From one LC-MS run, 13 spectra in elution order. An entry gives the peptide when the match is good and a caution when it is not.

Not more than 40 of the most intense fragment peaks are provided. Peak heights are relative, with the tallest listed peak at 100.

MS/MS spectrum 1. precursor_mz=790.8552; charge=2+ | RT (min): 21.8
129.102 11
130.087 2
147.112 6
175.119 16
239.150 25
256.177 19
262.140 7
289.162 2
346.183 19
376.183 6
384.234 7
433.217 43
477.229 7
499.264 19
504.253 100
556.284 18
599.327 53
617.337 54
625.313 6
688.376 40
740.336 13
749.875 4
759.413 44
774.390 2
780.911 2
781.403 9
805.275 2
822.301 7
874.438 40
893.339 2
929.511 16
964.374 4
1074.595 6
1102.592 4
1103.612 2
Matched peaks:
y1 +R: 175.119
y3 +GG: 289.162
y4 +G: 346.183
y5 +S: 433.217
y6 +A: 504.253
y7 +I: 617.337
y8 +A: 688.376
y9 +A: 759.413
y10 +D: 874.438
b2 +VR: 256.177
b3 +Q: 384.234
b4 +D: 499.264
b5 +G: 556.284
b7 +C[+47.9847]D: 822.301
b8 +A: 893.339
b9 +A: 964.374
y7-H2O: 599.327
b2-NH3: 239.150
b7-NH3: 805.275
Leading candidate: VRQDGC[+47.9847]DAAIASGGGR - 0.90

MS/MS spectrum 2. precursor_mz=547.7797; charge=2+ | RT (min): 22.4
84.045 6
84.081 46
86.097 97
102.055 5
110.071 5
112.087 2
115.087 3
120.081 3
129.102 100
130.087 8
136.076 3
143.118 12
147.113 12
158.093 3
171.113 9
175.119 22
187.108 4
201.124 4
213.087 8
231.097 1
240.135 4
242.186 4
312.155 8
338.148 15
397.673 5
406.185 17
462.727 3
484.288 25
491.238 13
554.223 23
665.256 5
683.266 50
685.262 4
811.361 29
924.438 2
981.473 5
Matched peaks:
y1 +R: 175.119
y2 +M[+31.9898]: 338.148
y4 +SE: 554.223
y5 +E: 683.266
y6 +K: 811.361
y6++: 406.185
y7 +L: 924.438
y7++: 462.727
y8 +G: 981.473
y8++: 491.238
b2 +LG: 171.113
y1-NH3: 158.093
y5-H2O: 665.256
y6-NH3++: 397.673
a2: 143.118
internal LK: 242.186
E-H2O immonium: 84.045
K-NH3 immonium: 84.081
L/I immonium: 86.097
E immonium: 102.055
R-NH3 immonium: 112.087
Leading candidate: LGLKESEM[+31.9898]R - 0.90

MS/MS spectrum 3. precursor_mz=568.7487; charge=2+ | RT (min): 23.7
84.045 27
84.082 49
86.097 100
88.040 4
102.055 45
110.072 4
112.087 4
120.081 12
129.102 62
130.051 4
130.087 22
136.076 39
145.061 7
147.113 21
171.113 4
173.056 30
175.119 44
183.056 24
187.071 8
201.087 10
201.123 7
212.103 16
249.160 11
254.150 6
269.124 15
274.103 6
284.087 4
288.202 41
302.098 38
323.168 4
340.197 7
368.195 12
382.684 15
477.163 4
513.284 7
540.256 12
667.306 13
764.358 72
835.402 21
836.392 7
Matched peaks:
y1 +R: 175.119
y2 +L: 288.202
y5 +TM[+31.9898]D: 667.306
y6 +P: 764.358
y6++: 382.684
y7 +A: 835.402
b2 +DG: 173.056
b3 +E: 302.098
b3-H2O: 284.087
a1: 88.040
a2: 145.061
a3: 274.103
internal GE: 187.071
internal EA: 201.087
internal PTM[+31.9898]D: 477.163
E-H2O immonium: 84.045
L/I immonium: 86.097
E immonium: 102.055
R-NH3 immonium: 112.087
Leading candidate: DGEAPTM[+31.9898]DLR - 0.85 or another sequence or form - 0.15

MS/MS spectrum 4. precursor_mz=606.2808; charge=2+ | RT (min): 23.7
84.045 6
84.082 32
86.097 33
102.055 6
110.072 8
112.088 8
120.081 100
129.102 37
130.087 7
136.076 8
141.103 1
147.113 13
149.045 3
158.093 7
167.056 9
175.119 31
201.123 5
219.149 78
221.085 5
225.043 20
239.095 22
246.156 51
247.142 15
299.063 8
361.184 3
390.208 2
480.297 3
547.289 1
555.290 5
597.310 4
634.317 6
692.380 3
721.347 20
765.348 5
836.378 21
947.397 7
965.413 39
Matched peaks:
y1 +R: 175.119
y2 +A: 246.156
y3 +N[+0.9840]: 361.184
y5 +SV: 547.289
y6 +S: 634.317
y7 +S: 721.347
y8 +D: 836.378
y9 +E: 965.413
b2 +FV: 247.142
y1-NH3: 158.093
y9-H2O: 947.397
a2: 219.149
E-H2O immonium: 84.045
E immonium: 102.055
R-NH3 immonium: 112.088
F immonium: 120.081
Leading candidate: FVEDSSSVN[+0.9840]AR - 0.99

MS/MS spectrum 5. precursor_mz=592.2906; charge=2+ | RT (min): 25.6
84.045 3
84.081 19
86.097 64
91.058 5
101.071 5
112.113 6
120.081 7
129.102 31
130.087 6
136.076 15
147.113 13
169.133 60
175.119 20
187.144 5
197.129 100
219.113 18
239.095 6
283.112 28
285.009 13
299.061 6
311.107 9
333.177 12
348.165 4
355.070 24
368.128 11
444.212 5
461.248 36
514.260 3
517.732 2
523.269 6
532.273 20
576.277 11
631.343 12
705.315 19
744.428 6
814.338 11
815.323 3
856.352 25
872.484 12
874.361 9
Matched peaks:
y1 +K: 147.113
y3 +GE: 333.177
y5 +AQ: 532.273
y6 +V: 631.343
y7 +L: 744.428
y9 +GA: 872.484
b2 +M[+15.9949]Y: 311.107
b3 +G: 368.128
y1-H2O: 129.102
y1-NH3: 130.087
y4-NH3: 444.212
y5-H2O: 514.260
a2: 283.112
E-H2O immonium: 84.045
K-NH3 immonium: 84.081
L/I immonium: 86.097
Q immonium: 101.071
Y immonium: 136.076
Leading candidate: M[+15.9949]YGALVAQGEK at M+1 - 0.90

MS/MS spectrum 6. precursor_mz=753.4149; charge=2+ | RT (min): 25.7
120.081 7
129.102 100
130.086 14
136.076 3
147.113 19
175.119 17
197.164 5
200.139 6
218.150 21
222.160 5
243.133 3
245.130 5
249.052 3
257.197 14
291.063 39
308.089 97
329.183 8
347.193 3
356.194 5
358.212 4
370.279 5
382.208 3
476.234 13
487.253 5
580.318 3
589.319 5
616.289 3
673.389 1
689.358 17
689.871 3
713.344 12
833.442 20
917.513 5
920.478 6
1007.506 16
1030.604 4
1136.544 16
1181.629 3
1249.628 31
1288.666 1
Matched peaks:
y1 +K: 147.113
y2 +A: 218.150
y3 +Q[+0.9840]: 347.193
y4 +E: 476.234
y5 +I: 589.319
y7 +PF: 833.442
y8 +S: 920.478
y9 +S: 1007.506
y10 +E: 1136.544
y11 +L: 1249.628
y12++ +K: 689.358
b2 +KK: 257.197
b3 +L: 370.279
b6 +ESS: 673.389
b8 +PF: 917.513
b9 +I: 1030.604
b10++ +E: 580.318
b11 +Q[+0.9840]: 1288.666
y1-H2O: 129.102
y1-NH3: 130.086
y2-H2O: 200.139
y3-H2O: 329.183
internal LE: 243.133
internal PF: 245.130
internal PFI: 358.212
internal PFIE: 487.253
F immonium: 120.081
Leading candidate: KKLESSPFIEQ[+0.9840]AK - 0.99

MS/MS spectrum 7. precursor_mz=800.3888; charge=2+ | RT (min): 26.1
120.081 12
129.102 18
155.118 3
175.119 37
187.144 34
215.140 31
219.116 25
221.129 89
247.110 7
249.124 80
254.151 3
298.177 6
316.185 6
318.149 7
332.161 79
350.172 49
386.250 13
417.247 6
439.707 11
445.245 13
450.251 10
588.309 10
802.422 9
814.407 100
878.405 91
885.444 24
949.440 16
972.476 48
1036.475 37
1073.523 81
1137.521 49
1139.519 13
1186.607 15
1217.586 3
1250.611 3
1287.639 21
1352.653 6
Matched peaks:
y1 +R: 175.119
y3 +M[+15.9949]K: 450.251
y7: 878.405
y7++: 439.707
y8 +A: 949.440
y9 +S: 1036.475
y10 +T: 1137.521
y11 +I: 1250.611
b2 +TF: 249.124
b3 +T: 350.172
y3-CH4SO: 386.250
y5-CH4SO: 588.309
y7-CH4SO: 814.407
y8-CH4SO: 885.444
y9-CH4SO: 972.476
y10-CH4SO: 1073.523
y11-CH4SO: 1186.607
b3-H2O: 332.161
b4-H2O: 445.245
a2: 221.129
internal TI-CO: 187.144
internal TI: 215.140
internal TIT-H2O: 298.177
internal TIT: 316.185
F immonium: 120.081
Leading candidate: TFTITSAPESDM[+15.9949]KR - 0.99

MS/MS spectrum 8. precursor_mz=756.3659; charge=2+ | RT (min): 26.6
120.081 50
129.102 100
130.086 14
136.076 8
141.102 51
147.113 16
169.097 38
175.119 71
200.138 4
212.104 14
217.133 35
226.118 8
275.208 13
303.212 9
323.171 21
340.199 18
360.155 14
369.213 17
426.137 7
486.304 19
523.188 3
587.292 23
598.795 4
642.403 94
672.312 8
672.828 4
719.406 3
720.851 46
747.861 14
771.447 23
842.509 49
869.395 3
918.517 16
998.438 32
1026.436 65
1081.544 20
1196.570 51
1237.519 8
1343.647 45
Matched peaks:
y1 +R: 175.119
y2 +K: 303.212
y5 +PNK: 642.403
y6 +E: 771.447
y7 +F: 918.517
y8 +M[+31.9898]: 1081.544
y9 +D: 1196.570
y9++: 598.795
y10 +F: 1343.647
y11++ +P: 720.851
b2 +AP: 169.097
a2: 141.102
precursor-NH3++: 747.861
internal PN: 212.104
internal PNK: 340.199
internal PFD: 360.155
internal PFDM[+31.9898]: 523.188
F immonium: 120.081
Leading candidate: APFDM[+31.9898]FEPNKKR - 0.90

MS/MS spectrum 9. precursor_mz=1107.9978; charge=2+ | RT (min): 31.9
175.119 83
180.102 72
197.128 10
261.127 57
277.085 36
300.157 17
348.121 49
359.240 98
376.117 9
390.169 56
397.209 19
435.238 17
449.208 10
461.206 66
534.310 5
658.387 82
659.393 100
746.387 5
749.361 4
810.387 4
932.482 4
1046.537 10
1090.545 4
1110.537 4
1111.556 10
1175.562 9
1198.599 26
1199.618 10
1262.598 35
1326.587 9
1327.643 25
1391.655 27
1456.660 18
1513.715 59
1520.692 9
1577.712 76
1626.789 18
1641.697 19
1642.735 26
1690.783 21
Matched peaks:
y1 +R: 175.119
y6: 810.387
y9 +NSV: 1110.537
y11 +SE: 1326.587
y14 +GEE: 1641.697
b2 +LM[+15.9949]: 261.127
b3 +E: 390.169
b4 +A: 461.206
b2-CH4SO: 197.128
b4-CH4SO: 397.209
internal LGE: 300.157
internal M[+15.9949]EA: 348.121
Leading candidate: LM[+15.9949]EALGEESENSVM[+31.9898]EVMLR - 0.30 or LM[+15.9949]EALGEESENSVMEVM[+31.9898]LR - 0.10 or another sequence or form - 0.60
These differ only in where the modification sits.

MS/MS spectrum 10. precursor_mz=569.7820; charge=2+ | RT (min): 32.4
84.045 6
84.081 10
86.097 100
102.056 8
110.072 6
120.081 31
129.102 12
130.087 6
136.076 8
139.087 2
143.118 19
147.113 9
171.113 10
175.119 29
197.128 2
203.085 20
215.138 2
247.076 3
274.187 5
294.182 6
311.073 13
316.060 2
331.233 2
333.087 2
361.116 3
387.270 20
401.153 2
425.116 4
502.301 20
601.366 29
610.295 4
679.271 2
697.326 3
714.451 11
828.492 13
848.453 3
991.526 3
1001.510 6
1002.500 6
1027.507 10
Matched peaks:
y1 +R: 175.119
y2 +V: 274.187
y3 +L: 387.270
y4 +D: 502.301
y5 +V: 601.366
y6 +I: 714.451
y7 +N: 828.492
y8 +M[+31.9898]: 991.526
b2 +M[+15.9949]M[+31.9898]: 311.073
b3 +N: 425.116
b2-CH4SO: 247.076
b3-CH4SO: 361.116
L/I immonium: 86.097
Leading candidate: M[+15.9949]M[+31.9898]NIVDLVR - 0.90

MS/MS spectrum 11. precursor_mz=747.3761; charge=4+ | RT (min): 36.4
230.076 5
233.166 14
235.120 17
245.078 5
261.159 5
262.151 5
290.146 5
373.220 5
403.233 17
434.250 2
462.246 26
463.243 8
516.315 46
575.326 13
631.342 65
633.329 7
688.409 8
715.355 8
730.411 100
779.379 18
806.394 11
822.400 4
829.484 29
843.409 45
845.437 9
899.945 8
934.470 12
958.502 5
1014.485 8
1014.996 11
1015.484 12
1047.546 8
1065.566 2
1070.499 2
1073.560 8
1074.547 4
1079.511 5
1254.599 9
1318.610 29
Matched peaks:
y2 +DR: 290.146
y3 +I: 403.233
y4 +I: 516.315
y5 +D: 631.342
y6 +V: 730.411
y7 +V: 829.484
y8 +E: 958.502
y9 +D: 1073.560
y12++ +EIN: 715.355
b5: 462.246
b6 +I: 575.326
b7 +L: 688.409
b15++: 843.409
b16++ +I: 899.945
b18++ +ND: 1014.485
b19-NH3++: 1070.499
a5: 434.250
internal ND: 230.076
internal PH: 235.120
internal DE: 245.078
Leading candidate: GAPHVILQM[+15.9949]VHNQDEINDEVVDIIDR at M+1 - 0.95

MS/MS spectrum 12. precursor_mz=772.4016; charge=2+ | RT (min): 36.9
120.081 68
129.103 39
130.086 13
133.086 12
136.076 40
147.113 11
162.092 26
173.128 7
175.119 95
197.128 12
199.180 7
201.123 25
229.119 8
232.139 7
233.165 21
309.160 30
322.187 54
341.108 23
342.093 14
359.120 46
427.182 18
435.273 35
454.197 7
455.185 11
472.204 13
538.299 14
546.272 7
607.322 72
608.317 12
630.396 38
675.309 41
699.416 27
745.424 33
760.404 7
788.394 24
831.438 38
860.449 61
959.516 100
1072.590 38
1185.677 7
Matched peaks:
y1 +R: 175.119
y5: 630.396
y6 +D: 745.424
y7 +D: 860.449
y8 +V: 959.516
y10 +LL: 1185.677
b3 +QDD: 359.120
b4 +L: 472.204
b3-H2O: 341.108
b3-NH3: 342.093
b4-H2O: 454.197
internal DL-CO: 201.123
internal DL: 229.119
Leading candidate: QDDLLVDDIQTLR - 0.75 or another sequence or form - 0.25

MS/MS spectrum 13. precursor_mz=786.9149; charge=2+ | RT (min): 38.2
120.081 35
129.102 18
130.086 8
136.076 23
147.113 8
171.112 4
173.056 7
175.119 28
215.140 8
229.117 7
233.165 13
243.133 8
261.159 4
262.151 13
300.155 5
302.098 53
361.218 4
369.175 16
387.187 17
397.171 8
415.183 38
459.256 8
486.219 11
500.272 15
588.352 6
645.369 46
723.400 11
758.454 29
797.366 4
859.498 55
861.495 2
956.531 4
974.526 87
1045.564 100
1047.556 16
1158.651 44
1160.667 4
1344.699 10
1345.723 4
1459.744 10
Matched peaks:
y1 +R: 175.119
y2 +S: 262.151
y3 +V: 361.218
y5 +NL: 588.352
y6 +G: 645.369
y7 +L: 758.454
y8 +T: 859.498
y9 +D: 974.526
y10 +A: 1045.564
y11 +L: 1158.651
y13 +GE: 1344.699
y14 +N[+0.9840]: 1459.744
b2 +LN[+0.9840]: 229.117
b4 +GE: 415.183
b4-H2O: 397.171
b8-H2O: 797.366
a4: 387.187
internal LG: 171.112
internal N[+0.9840]G: 173.056
internal TL: 215.140
internal EL: 243.133
internal GEL: 300.155
internal N[+0.9840]GE: 302.098
Leading candidate: LN[+0.9840]GELADTLGNLVSR - 0.99

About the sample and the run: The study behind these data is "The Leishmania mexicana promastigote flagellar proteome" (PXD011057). The specimen is from Leishmania mexicana MHOM/GT/2001/U1103. Calcium shock and shearing, sucrose gradient centrifugation, 1% octylglucoside soluble/insoluble split; SDS-PAGE lanes cut into eight gel slices, TCEP/iodoacetamide, PNGase F deglycosylation, trypsin digestion, C18 desalting; Ultimate 3000 RSLCnano coupled to Q Exactive Orbitrap. Recorded for this sample: run type: fraction series; time: promastigote stage; material: deflagellated cell bodies; extract: detergent-soluble (1% octylglucoside supernatant); fraction: gel slice 3. Digestion protease: trypsin. Data were collected on Q Exactive.